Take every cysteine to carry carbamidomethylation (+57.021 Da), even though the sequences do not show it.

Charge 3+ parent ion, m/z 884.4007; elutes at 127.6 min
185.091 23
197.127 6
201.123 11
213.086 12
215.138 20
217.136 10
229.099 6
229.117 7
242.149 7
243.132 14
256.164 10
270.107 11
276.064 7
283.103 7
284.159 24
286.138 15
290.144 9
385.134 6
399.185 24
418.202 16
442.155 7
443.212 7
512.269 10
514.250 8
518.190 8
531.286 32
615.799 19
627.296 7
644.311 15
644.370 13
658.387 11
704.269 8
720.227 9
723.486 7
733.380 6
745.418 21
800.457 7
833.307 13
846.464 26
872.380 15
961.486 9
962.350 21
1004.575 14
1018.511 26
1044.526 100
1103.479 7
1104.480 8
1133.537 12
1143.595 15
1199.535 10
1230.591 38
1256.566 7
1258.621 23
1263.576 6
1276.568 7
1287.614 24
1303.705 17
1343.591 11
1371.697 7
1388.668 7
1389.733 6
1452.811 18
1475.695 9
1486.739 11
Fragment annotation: 290.144 y2 +DR, 418.202 y3 +Q, 531.286 y4 +L, 644.370 y5 +I, 745.418 y6 +T, 846.464 y7 +T, 961.486 y8 +D, 1018.511 y9 +G, 1133.537 y10 +D, 1230.591 y11 +P, 615.799 y11++, 1287.614 y12 +G, 644.311 y12++, 1388.668 y13 +T, 1475.695 y14 +S, 243.132 b2 +LE, 518.190 b4 +CD, 704.269 b5 +W, 833.307 b6 +E, 962.350 b7 +E, 215.138 a2, 270.107 int. GPD, 385.134 int. PDGD
Putative peptide: LECDWEEITSTGPDGDTTILQDR (0.99)
Modifications: only the fixed ones; Elemental formula: C110H171N29O45S; Monoisotopic mass: 2650.1705 Da; Mass error: +3.7 ppm; Organism: Sparus aurata; Measured neutral mass: 2650.180 Da; Residues whose order the peaks leave open: L1-E2, C3-D4, I8-T9, D22-R23

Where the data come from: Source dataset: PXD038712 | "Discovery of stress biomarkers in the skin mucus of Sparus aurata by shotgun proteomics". Sample species: Sparus aurata. The protease here was trypsin. The instrument used was Q Exactive.